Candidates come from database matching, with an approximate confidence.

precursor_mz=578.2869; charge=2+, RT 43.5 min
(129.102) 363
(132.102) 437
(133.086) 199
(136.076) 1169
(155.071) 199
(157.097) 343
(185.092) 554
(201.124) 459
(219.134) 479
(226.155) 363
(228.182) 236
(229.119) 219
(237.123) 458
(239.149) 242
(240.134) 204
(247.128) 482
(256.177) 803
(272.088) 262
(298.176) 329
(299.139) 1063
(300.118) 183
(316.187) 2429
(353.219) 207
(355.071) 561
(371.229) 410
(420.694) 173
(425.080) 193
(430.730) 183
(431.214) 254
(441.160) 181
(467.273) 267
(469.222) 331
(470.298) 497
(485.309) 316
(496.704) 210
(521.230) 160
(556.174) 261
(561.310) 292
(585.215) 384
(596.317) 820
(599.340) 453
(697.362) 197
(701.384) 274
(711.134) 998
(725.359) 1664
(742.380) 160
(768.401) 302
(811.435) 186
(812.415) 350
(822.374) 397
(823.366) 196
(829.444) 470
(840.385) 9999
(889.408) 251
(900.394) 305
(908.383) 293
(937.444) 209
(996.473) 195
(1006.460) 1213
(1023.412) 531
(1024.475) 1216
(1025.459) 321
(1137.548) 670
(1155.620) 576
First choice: RVPNEEDPSL (confidence 0.99)
Modified residues: none
Elemental formula: C48H78N14O19
Precursor mass error: +2.1 ppm
Backbone bonds with an ion: 7 of 9
Protein match: TGF-beta receptor type-1 (TGFBR1, P36897)
Species: Homo sapiens
Observed mass: 1154.559 Da
Annotation: 840.385 [b7], 316.187 [y3], 725.359 [b6], 1024.475 [b9], 1006.460 [b9-18], 596.317 [b5], 256.177 [b2], 185.092 [int. PS], 219.134 [y2], 201.124 [y2-18], 132.102 [y1], 822.374 [b7-18], 585.215 [int. PNEED], 157.097 [int. PS-28], 469.222 [b8(2+)], 298.176 [y3-18], 900.394 [y8], 467.273 [b4], 431.214 [y4], 239.149 [b2-17], 228.182 [a2], 937.444 [b8], 697.362 [a6], 823.366 [b7-17], 996.473 [a9], 300.118 [int. DPS], 420.694 [b7(2+)]

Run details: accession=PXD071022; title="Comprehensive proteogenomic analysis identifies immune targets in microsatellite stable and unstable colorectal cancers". Origin (species): Homo sapiens. Sample conditions: material: primary tumor tissue (large intestine); clinical group: colorectal adenocarcinoma; extract: HLA class I peptides (W6/32 immunoprecipitation). Protease treatment was omitted before the peptides were measured. Spectra were acquired on Orbitrap Ascend.